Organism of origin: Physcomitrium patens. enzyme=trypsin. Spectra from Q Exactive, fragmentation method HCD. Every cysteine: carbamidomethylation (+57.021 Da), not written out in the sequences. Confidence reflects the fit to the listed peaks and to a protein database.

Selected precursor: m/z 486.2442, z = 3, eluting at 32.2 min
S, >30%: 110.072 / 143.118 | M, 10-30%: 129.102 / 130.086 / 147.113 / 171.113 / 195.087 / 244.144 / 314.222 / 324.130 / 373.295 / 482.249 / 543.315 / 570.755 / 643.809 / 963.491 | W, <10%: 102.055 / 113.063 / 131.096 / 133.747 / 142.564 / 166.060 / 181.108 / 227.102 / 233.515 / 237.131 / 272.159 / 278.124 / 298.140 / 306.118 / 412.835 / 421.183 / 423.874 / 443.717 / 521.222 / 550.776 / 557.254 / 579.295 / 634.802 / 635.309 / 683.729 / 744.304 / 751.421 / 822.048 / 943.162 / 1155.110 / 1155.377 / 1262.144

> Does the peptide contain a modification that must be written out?
No modifications to list.

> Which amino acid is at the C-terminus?
K = lysine.

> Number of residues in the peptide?
Residue count: 14.

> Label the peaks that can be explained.
  147.113 y1 +K
  543.315 y5
  272.159 y5 2+
  751.421 y7 +AH
  963.491 y9 +PD
  482.249 y9 2+
  550.776 y10 2+ +H
  579.295 y11 2+ +G
  643.809 y12 2+ +E
  171.113 b2 +AV
  570.755 b11 2+
  129.102 y1-H2O
  130.086 y1-NH3
  634.802 y12-H2O 2+
  635.309 y12-NH3 2+
  143.118 a2
  195.087 int. GH
  227.102 int. PE
  298.140 int. PEA
  306.118 int. EGH-H2O
  324.130 int. EGH
  421.183 int. EGHP
  102.055 immonium E
  110.072 immonium H

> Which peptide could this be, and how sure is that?
AVEGHPDAHPEAVK
Estimated confidence: 99%

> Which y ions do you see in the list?
y1, y5, y7, y9, y10, y11 and y12.

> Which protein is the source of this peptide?
Uncharacterized protein (LOC112291882, A9TVT2), residues 70 to 83.